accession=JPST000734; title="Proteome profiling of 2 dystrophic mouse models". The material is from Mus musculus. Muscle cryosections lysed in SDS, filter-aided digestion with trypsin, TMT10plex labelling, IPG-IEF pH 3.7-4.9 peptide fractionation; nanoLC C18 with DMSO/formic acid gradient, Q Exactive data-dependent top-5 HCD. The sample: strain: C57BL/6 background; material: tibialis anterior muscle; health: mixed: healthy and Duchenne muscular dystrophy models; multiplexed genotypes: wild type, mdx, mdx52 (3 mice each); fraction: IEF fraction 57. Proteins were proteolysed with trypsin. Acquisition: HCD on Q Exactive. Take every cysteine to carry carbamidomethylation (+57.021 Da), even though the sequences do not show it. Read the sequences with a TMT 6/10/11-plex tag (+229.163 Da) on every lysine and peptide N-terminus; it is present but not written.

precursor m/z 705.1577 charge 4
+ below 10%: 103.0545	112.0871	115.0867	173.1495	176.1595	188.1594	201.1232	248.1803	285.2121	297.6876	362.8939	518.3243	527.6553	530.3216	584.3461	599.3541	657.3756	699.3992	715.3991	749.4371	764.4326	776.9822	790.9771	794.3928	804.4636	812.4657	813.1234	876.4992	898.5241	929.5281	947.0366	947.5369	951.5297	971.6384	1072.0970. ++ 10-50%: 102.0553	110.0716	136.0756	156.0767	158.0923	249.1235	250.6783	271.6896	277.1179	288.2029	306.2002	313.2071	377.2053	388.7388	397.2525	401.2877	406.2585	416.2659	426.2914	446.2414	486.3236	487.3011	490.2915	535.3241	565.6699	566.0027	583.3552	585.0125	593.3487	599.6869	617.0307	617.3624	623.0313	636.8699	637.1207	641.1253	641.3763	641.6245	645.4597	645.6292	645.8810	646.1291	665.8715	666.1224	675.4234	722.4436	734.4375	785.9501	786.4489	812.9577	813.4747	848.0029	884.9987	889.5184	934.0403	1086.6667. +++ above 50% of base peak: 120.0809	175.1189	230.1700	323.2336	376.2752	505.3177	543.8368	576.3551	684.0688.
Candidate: LRKDDPIGNLNTAFEVAEK, high
Chemical formula: C117[13C]12H212N29[15N]3O37; Theoretical neutral mass: 2816.6005 Da; Precursor mass error: +0.4 ppm; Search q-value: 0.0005; Measured neutral mass: 2816.602 Da; Order taken from the database: L1-D4, P6-N9
Identified fragments: {"102.06": "imm. E", "112.09": "imm. R-NH3", "120.08": "imm. F", "230.17": "cleaved tag", "362.89": "b5^3", "376.28": "y1", "486.32": "b4^2", "505.32": "y2", "527.66": "b10^3", "535.32": "b5-NH3^2", "543.84": "b5^2", "565.67": "b11^3", "566.00": "b11^3 M+1", "576.36": "y3", "583.36": "b6-H2O^2", "599.35": "b12^3", "599.69": "b12^3 M+1", "623.03": "b13^3", "675.42": "y4", "734.44": "b9^2", "786.45": "y5-H2O", "790.98": "b10^2", "804.46": "y5", "848.00": "b11^2", "889.52": "b12-H2O^2", "898.52": "b12^2", "934.04": "b13^2", "951.53": "y6", "971.64": "b4", "1072.10": "b15^2", "1086.67": "b5"}